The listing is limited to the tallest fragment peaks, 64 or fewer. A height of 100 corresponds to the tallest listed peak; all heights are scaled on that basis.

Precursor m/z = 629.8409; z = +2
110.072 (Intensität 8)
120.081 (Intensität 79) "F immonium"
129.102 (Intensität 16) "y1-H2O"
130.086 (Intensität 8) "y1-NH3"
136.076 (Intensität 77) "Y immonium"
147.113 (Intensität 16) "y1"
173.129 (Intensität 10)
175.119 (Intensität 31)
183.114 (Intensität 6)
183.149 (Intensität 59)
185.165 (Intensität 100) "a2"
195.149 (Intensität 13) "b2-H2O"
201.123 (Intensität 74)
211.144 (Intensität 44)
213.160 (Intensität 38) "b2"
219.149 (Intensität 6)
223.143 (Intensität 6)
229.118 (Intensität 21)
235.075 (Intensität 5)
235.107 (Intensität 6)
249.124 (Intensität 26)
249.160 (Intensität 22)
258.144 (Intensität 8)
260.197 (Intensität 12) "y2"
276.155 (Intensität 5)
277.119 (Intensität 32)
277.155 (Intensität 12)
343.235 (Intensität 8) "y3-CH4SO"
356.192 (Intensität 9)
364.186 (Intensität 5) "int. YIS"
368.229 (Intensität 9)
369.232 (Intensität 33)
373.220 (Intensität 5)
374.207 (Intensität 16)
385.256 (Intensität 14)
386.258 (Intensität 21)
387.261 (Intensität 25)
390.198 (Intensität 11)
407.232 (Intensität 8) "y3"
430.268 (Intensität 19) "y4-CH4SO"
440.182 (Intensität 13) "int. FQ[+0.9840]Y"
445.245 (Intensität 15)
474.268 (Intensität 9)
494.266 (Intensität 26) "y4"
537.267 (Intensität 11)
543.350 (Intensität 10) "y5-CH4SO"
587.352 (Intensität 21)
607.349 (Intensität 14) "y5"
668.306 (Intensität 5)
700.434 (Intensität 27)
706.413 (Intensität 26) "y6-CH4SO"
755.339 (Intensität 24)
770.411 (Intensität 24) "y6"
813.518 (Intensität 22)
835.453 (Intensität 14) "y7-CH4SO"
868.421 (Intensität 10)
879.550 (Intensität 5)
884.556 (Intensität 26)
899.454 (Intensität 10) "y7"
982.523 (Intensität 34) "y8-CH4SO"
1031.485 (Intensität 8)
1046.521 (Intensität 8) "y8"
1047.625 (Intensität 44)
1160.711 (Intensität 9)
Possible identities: {"LVFQ[+0.9840]YISM[+15.9949]LK": "99%"}
Modified residues: deamidation on Q4 and oxidation on M8 | Molecular formula: C60H95N11O16S | Mass error: -0.5 ppm | Matched intensity: 43% | Bonds covered: 8 of 9 | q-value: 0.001 | Taxon: Spodoptera frugiperda | Residues the ladder does not order: L1-V2

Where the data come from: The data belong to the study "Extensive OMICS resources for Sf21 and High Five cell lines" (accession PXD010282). Organisms in this study: Spodoptera frugiperda and Trichoplusia ni. Sample details: strain: Sf21; material: cells; extract: tryptic peptides, high pH reversed-phase prefractionated; method: MaxQuant Andromeda peak list, HCD FTMS. Digestion was done with trypsin. Multiply charged fragments may be listed at their singly charged m/z, since the data were charge-deconvoluted.